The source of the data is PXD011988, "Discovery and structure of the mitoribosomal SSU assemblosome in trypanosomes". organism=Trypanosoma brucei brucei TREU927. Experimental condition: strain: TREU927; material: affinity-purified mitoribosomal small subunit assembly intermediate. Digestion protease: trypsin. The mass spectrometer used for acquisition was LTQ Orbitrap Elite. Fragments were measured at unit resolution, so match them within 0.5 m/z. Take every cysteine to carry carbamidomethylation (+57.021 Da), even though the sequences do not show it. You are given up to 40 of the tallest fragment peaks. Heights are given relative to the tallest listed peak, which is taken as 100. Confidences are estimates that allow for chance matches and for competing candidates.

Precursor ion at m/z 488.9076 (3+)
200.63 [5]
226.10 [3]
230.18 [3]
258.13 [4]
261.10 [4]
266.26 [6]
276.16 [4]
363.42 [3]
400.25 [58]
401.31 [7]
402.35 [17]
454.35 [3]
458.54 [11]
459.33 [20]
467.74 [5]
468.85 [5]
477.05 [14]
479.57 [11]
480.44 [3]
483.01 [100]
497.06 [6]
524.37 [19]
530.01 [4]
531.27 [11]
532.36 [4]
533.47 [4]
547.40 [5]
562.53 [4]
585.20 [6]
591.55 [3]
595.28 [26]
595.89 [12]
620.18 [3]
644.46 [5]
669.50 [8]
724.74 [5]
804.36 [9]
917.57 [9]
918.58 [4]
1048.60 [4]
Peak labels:
y3 +PQR	400.25
y3²⁺	200.63
y4 +M	531.27
y4²⁺	266.26
y5 +L	644.46
y8²⁺ +REE	530.01
y9²⁺ +M	595.28
b2 +QF	276.16
b7²⁺	467.74
b8²⁺ +M	533.47
b2-H2O	258.13
b6-NH3	804.36
b6-H2O²⁺	402.35
b8-H2O²⁺	524.37
precursor-H2O³⁺	483.01
y3 isotope	401.31
y4 isotope	532.36
First choice: QFMREELMPQR
Probability: 0.99
Could also be: nothing close
Mods: none
Formula: C62H101N19O18S2
Cleavages seen: 5 of 10
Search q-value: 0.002
Protein's organism: Trypanosoma brucei
Neutral mass: 1463.701 Da
Residues whose order the peaks leave open: Q1-F2, R4-E6, P9-R11